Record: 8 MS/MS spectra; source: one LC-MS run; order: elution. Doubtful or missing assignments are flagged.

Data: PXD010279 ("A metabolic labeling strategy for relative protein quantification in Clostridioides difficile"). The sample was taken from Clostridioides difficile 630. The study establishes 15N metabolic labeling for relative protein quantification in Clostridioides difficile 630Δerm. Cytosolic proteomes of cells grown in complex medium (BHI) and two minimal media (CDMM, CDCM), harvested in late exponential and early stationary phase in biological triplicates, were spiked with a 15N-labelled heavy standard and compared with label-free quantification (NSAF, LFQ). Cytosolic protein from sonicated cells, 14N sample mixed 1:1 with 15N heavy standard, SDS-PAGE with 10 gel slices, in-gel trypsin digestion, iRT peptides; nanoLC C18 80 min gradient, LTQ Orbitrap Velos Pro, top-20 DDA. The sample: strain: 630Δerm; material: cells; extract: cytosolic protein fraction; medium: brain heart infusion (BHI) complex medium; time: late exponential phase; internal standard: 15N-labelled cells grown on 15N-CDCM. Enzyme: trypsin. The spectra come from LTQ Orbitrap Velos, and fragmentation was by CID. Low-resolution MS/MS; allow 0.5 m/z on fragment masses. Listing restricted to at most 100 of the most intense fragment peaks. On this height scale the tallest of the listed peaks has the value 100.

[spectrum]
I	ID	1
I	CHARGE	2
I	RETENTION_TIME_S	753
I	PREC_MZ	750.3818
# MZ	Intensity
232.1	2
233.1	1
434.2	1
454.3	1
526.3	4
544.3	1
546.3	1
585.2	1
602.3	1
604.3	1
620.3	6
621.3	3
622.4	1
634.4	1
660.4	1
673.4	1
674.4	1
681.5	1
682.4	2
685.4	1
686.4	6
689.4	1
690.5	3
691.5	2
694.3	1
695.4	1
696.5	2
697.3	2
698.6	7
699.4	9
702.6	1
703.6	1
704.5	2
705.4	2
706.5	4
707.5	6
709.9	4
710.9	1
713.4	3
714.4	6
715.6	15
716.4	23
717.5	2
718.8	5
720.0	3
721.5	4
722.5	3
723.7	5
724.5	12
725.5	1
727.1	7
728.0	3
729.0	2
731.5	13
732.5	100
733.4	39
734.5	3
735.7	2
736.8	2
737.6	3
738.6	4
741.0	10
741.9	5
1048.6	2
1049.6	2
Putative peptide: not identified

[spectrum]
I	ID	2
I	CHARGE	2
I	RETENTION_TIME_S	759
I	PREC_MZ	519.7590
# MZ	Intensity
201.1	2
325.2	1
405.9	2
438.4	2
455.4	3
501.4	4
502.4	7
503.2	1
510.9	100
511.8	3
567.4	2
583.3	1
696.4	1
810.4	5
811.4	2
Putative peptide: EVNEEYKK
Conf.: confident
Elemental formula: C45H71N11O17 | Matched intensity: 82%
Labelled peaks: y3 438.4, y6 810.4, b3-H2O 325.2, b5-H2O 583.3, parent-H2O^2+ 510.9, y6 M+1 811.4

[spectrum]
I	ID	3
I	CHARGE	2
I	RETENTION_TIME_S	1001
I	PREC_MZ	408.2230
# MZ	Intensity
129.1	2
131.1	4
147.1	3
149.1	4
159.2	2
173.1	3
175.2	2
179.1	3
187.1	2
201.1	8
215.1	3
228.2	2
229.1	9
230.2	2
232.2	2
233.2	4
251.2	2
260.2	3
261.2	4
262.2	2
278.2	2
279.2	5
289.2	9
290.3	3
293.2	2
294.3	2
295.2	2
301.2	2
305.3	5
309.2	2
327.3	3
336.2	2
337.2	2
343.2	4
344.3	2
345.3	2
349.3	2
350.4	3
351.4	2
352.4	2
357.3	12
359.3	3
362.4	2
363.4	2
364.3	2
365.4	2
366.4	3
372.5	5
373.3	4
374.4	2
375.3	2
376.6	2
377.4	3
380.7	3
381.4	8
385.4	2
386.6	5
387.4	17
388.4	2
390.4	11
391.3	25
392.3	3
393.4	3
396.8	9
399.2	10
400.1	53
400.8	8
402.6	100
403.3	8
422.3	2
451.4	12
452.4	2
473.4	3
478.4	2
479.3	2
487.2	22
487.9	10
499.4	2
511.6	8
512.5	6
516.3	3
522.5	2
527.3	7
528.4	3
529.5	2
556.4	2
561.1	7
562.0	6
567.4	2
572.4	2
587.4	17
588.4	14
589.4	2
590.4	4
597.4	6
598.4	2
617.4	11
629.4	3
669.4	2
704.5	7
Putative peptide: VENAIGGR
Conf.: leaning
Labelled peaks: y2 232.2, y3 289.2, y5 473.4, y6 587.4, b2 229.1, b3 343.2, b5 527.3, a2 201.1, parent-H2O^2+ 399.2, b5 M+1 528.4

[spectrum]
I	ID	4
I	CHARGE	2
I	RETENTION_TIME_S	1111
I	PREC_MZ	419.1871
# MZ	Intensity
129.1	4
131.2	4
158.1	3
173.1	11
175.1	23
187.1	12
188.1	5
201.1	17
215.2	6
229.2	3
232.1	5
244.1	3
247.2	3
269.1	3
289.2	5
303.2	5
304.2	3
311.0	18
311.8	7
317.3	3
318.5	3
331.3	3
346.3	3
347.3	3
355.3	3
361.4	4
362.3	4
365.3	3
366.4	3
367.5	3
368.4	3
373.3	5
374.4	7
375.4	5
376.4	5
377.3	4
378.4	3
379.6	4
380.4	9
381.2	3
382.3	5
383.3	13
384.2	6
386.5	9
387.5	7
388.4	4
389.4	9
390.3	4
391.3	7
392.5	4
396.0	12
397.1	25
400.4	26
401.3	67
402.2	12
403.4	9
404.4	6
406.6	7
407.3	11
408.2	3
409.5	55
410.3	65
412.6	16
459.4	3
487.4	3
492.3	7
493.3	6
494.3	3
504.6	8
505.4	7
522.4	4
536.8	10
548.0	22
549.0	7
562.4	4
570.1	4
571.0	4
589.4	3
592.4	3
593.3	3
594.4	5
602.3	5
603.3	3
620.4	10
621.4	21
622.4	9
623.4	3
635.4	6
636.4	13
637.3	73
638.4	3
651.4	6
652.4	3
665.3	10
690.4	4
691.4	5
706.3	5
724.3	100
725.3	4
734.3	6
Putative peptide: ISDDMEK
Conf.: fairly confident
Elemental formula: C33H56N8O15S | Matched intensity: 31%
Labelled peaks: y3 407.3, y5 637.3, y6 724.3, b2 201.1, b5 562.4, b6 691.4, y5-NH3 620.4, y6-H2O 706.3, a2 173.1, parent-H2O^2+ 410.3, y3 M+1 408.2, y5 M+1 638.4, y6 M+1 725.3

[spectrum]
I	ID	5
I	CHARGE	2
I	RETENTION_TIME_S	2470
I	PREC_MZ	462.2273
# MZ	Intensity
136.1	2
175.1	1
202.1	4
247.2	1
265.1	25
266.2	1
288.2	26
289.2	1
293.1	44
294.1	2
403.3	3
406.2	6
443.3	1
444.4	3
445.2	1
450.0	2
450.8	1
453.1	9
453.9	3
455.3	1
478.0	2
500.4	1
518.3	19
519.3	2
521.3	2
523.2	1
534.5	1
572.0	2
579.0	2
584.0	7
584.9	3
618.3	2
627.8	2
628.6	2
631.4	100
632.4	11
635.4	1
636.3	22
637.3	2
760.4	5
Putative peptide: YEIDDIR
Conf.: fairly confident
Elemental formula: C40H62N10O15 | Matched intensity: 84%
Labelled peaks: y2 288.2, y3 403.3, y4 518.3, y5 631.4, y6 760.4, b2 293.1, b3 406.2, b5 636.3, a2 265.1, parent-H2O^2+ 453.1, y4 M+1 519.3, y5 M+1 632.4, b5 M+1 637.3

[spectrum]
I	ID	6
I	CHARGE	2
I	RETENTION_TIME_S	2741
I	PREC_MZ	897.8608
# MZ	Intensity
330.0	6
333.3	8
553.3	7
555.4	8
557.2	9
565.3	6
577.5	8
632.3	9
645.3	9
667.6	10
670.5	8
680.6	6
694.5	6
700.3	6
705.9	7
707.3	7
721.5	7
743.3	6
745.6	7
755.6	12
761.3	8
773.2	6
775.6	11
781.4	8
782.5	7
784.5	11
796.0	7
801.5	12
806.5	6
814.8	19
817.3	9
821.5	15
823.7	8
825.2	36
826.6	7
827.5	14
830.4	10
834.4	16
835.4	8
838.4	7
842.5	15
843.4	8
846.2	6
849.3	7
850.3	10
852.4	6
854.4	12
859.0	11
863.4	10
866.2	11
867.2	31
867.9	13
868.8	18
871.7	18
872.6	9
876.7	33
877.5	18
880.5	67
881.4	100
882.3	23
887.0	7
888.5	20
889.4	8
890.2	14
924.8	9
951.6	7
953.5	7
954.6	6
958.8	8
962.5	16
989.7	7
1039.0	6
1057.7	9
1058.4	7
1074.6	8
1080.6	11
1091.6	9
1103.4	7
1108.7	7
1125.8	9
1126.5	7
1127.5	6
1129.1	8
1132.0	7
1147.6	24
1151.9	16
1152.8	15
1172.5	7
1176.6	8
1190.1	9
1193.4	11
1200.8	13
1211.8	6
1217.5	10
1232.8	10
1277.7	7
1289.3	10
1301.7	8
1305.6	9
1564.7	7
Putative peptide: not identified

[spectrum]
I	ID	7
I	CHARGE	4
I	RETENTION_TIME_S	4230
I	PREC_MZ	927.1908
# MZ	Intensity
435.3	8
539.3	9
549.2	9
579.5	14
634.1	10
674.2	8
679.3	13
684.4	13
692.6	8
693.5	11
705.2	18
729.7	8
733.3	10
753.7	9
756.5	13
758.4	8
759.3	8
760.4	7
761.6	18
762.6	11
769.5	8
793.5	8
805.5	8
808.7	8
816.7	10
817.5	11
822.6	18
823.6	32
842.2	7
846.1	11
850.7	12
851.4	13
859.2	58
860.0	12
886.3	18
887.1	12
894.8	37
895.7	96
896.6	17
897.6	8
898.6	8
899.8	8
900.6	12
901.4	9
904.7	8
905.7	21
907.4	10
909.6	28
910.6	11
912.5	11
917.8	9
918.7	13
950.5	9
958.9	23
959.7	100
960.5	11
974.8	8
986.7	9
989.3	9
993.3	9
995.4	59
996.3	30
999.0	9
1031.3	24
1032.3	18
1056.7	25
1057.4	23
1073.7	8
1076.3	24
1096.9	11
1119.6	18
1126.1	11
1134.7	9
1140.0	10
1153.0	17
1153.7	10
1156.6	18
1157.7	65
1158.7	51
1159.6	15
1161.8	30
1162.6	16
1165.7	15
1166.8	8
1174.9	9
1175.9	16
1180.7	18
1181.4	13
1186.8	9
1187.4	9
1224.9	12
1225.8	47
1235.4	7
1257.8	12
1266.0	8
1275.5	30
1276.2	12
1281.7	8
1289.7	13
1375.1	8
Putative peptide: not identified

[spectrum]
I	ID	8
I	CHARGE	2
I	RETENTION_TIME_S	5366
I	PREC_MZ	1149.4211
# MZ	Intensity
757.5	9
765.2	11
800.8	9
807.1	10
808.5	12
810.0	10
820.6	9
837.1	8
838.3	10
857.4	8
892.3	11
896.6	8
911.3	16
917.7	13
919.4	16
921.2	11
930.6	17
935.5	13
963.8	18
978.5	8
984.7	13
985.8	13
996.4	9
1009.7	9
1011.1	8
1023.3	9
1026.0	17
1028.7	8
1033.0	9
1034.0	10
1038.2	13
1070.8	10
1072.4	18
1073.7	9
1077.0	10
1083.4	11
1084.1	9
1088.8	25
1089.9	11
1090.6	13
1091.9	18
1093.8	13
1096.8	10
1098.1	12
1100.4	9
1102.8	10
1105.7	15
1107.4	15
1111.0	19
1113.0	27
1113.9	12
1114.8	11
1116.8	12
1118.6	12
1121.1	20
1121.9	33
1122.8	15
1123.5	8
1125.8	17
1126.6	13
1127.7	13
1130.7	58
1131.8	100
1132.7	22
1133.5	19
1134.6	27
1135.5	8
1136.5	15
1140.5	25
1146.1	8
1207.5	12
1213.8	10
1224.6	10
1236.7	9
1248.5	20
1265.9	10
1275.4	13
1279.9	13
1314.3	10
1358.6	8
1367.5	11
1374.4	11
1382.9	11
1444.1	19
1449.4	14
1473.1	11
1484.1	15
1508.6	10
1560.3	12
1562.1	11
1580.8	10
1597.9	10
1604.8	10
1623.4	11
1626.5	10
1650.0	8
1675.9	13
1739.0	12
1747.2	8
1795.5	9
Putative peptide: not identified